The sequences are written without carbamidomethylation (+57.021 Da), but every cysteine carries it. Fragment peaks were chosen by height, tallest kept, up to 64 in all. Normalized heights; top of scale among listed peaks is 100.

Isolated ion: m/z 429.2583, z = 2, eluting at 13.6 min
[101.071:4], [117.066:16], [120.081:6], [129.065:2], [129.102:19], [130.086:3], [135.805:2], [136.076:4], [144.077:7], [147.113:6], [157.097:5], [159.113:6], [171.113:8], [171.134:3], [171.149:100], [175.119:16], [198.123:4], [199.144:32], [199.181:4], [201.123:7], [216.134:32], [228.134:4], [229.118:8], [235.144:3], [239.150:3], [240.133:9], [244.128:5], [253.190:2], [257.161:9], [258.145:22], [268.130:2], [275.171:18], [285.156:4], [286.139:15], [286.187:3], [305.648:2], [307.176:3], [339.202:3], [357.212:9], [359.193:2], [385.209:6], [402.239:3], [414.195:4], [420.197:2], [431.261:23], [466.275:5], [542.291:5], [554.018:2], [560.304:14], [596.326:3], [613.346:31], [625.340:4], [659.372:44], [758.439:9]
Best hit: VVVEGVQK, very high, 99%
Modifications: none; Calculated mass: 856.5018 Da; Precursor error: +0.3 ppm; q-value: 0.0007; Organism: Salmo salar; Precursor neutral mass: 856.502 Da; Order not shown by the fragments: G5-V6
Fragment ions: y1 147.113, y2 275.171, y4 431.261, y4²⁺ 216.134, y5 560.304, y6 659.372, y7 758.439, b2 199.144, y1-H2O 129.102, y1-NH3 130.086, y2-H2O 257.161, y2-NH3 258.145, y3-NH3 357.212, y5-H2O 542.291, a2 171.149, int. GV 157.097, int. VE-CO 201.123, int. VQ 228.134, int. VE 229.118, int. VEG-H2O 268.130, int. GVQ 285.156, int. VEG 286.139, int. VVEG 385.209, int. EGVQ 414.195, imm(Q) 101.071

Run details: The specimen is from Salmo salar. The proteins were cleaved with trypsin. Fragmentation was carried out by HCD, with Q Exactive as the instrument.